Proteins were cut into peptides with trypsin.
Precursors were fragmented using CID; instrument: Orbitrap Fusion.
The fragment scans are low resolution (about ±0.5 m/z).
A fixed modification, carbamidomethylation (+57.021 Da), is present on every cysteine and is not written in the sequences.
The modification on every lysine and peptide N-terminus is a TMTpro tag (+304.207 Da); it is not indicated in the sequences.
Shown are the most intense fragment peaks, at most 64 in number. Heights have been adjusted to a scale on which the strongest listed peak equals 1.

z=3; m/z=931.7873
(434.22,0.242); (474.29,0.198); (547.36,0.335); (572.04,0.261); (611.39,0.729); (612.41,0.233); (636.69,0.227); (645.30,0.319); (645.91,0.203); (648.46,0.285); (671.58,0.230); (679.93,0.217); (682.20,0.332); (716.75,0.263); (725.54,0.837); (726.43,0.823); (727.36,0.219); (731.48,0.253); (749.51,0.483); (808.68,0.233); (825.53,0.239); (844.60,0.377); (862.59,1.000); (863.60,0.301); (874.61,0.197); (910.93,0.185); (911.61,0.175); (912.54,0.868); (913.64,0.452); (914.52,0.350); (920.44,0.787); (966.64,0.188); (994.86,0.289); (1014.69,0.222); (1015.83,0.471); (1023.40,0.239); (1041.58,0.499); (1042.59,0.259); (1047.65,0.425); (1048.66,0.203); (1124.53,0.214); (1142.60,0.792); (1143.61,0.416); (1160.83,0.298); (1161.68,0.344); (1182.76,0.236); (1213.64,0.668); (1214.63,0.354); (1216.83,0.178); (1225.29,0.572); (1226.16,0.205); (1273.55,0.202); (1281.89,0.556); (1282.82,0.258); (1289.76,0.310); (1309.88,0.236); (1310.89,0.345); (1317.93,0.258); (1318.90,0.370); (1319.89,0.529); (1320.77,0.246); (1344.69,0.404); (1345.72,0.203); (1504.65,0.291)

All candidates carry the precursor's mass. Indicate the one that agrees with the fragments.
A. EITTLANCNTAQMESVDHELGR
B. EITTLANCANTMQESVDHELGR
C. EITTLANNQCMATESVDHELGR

Candidate C, EITTLANNQCMATESVDHELGR.

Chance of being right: 99%
Annotated peaks: 862.59 [b5], 912.54 [y8], 726.43 [y6], 1142.60 [y10], 611.39 [y5], 1213.64 [y11], 1225.29 [b19(2+)], 1281.89 [b20(2+)], 1041.58 [y9], 749.51 [b4], 913.64 [y8+i], 1047.65 [b7], 1143.61 [y10+i], 1344.69 [y12], 844.60 [b5-18], 1214.63 [y11+i], 1161.68 [b8], 547.36 [b2], 1289.76 [b9], 863.60 [b5+i], 1160.83 [b18(2+)], 1504.65 [y13], 648.46 [b3], 572.04 [y10(2+)], 1042.59 [y9+i], 731.48 [b4-18], 434.22 [b1], 1023.40 [y18(2+) or y9-18], 825.53 [y7], 612.41 [y5+i], 727.36 [y6+i], 1345.72 [y12+i], 1048.66 [b7+i], 474.29 [y4], 966.64 [y17(2+)]